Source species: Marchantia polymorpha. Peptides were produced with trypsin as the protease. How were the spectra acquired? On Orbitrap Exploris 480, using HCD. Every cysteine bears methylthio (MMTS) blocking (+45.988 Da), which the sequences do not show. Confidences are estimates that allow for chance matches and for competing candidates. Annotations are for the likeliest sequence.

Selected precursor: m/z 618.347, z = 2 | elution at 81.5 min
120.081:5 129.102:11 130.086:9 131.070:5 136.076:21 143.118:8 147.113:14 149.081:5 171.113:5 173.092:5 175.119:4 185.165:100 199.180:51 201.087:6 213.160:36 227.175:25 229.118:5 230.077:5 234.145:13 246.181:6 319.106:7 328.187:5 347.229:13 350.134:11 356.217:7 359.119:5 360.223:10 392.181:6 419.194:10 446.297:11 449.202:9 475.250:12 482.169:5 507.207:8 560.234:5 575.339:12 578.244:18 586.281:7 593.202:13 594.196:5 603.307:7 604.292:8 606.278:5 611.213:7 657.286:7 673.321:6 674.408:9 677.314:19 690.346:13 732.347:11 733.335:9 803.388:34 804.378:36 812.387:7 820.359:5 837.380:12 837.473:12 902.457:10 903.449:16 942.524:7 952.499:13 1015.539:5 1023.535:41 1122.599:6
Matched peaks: 185.165 -> a2 | 1023.535 -> y9 | 213.160 -> b2 | 136.076 -> immonium Y | 147.113 -> y1 | 234.145 -> y2 | 952.499 -> y8 | 347.229 -> y3 | 575.339 -> y5 | 837.473 -> y7 | 129.102 -> y1-H2O | 350.134 -> internal ADY | 446.297 -> y4 | 674.408 -> y6 | 449.202 -> internal VADY | 130.086 -> y1-NH3 | 507.207 -> internal DYVE | 1122.599 -> y10 | 392.181 -> internal YVE | 328.187 -> internal VEV
Candidate peptides:
1. LVADYVEVISK	secure
Monoisotopic mass: 1234.6809 Da | Cleavages seen: 10 of 10 | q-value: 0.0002 | From protein: Endoplasmin homolog (AXG93_4324s1130, A0A176VZX9) | Location: 208-218 | Measured neutral mass: 1234.679 Da | Peptide ends: one end was not made by the enzyme